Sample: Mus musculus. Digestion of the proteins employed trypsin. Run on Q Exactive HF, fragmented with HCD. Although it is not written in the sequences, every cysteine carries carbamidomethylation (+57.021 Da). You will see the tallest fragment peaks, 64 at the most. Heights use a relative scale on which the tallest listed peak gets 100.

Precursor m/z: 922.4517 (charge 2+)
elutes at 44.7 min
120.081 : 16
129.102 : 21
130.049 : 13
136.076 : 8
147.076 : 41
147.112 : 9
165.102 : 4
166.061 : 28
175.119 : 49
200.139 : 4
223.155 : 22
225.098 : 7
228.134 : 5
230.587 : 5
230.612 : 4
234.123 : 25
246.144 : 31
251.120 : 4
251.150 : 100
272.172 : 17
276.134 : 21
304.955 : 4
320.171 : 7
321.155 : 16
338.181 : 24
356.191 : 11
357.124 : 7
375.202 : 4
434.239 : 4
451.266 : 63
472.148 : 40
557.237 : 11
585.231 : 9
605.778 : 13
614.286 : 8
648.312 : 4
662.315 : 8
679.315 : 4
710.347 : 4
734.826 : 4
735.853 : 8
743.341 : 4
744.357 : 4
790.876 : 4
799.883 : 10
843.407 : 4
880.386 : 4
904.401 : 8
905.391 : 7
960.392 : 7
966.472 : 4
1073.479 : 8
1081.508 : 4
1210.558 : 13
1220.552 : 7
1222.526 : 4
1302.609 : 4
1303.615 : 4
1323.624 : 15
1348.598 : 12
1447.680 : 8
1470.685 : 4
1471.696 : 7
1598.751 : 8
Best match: LHSFESHKDEIFQVQ
Match confidence: very strong, 99%
PTMs: none | Formula: C83H122N22O26 | Monoisotopic mass: 1842.8901 Da | Mass error: -0.7 ppm | Intensity explained: 48% | Bond coverage: 10 of 14 | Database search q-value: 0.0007 | Protein: Histone-binding protein RBBP4 (Rbbp4, Q60972) | Position in protein: 310-324 | Taxon: Mus musculus | Precursor neutral mass: 1842.889 Da | Specificity: one end was not made by the enzyme | Order not shown by the fragments: L1-H2, F4-E5, S6-K8
Ions assigned: 251.15: b2, 147.08: y1, 246.14: y2, 338.18: b3, 223.16: a2, 276.13: int. FQ, 120.08: imm F, 1323.62: b11, 1210.56: b10, 605.78: b10^2, 130.05: y1-NH3, 356.19: y3-H2O, 799.88: b13^2, 1598.75: b13, 662.32: b11^2, 735.85: b12^2, 614.29: b5, 225.10: int. HS, 320.17: b3-H2O, 1471.70: b12 iso1, 228.13: y2-H2O, 375.20: int. FQV, 1470.69: b12, 790.88: b13-H2O^2, 966.47: b8, 1081.51: b9